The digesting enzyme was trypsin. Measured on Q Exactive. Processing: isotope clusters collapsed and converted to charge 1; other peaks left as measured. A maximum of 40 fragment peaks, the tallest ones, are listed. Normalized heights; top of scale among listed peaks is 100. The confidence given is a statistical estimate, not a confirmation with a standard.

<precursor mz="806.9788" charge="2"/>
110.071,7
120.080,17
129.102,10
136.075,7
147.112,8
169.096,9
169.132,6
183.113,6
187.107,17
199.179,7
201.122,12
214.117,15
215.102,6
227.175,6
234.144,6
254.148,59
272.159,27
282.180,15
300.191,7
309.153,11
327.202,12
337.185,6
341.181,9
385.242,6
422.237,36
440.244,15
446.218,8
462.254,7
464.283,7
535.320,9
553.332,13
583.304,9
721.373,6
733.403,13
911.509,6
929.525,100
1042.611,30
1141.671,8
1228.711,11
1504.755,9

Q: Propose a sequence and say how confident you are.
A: ASIISVLPVGTIDSLK
Probability correct: 99%

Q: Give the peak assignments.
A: y1 (147.112), y4 (462.254), y7 (733.403), y9 (929.525), y10 (1042.611), y11 (1141.671), y12 (1228.711), b3 (272.159), b4 (385.242), y1-H2O (129.102), y9-H2O (911.509), b3-H2O (254.148), b6-H2O (553.332), SV-H2O internal (169.096), SI-H2O internal (183.113), SV internal (187.107), II-CO internal (199.179), SI internal (201.122), II internal (227.175), ISV-H2O internal (282.180), ISV internal (300.191), PVGTID internal (583.304)

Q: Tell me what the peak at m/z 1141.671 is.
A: m/z: 1141.671 | Ion: y11 | Description: the last 11 residues (VLPVGTIDSLK), charge 1+

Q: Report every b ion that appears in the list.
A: b3 and b4.

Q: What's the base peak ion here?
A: The ion observed at m/z 929.525 is y9. It represents the last 9 residues (PVGTIDSLK), charge 1+.